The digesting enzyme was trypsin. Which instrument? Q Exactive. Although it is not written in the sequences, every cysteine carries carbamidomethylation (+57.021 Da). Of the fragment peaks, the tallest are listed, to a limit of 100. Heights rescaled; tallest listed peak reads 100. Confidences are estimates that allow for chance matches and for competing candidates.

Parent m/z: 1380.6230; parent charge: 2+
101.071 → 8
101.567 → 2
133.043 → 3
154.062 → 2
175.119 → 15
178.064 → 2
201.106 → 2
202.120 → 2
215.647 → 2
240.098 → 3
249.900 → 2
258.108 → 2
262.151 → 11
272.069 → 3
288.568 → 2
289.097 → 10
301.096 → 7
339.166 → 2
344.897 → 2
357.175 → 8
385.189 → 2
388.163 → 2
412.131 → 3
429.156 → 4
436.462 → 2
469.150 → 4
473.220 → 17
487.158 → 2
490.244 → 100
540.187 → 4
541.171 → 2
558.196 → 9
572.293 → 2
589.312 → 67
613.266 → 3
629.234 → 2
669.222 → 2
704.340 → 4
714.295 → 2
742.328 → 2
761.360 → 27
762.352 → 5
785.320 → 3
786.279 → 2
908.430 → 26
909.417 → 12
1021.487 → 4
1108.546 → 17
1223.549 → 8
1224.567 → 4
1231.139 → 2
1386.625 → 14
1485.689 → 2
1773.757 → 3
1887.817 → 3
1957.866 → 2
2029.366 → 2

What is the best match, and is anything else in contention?
VEQCGTGAALCQVYDSIFGDVPMSR [high]

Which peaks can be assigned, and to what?
immonium Q 101.071; immonium C(cam) 133.043; y1 175.119; int EQ-H2O 240.098; int EQ 258.108; y2 262.151; int QC 289.097; b3-H2O 339.166; b3 357.175; int CQV 388.163; y4-NH3 473.220; y4 490.244; y5 589.312; y6 704.340; y7 761.360; b8-H2O 785.320; y8 908.430; y10 1108.546; y12 1386.625

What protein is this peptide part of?
Microtubule-associated protein RP/EB family member 1 (NCU00243, Q7RZW8), residues 23 to 47.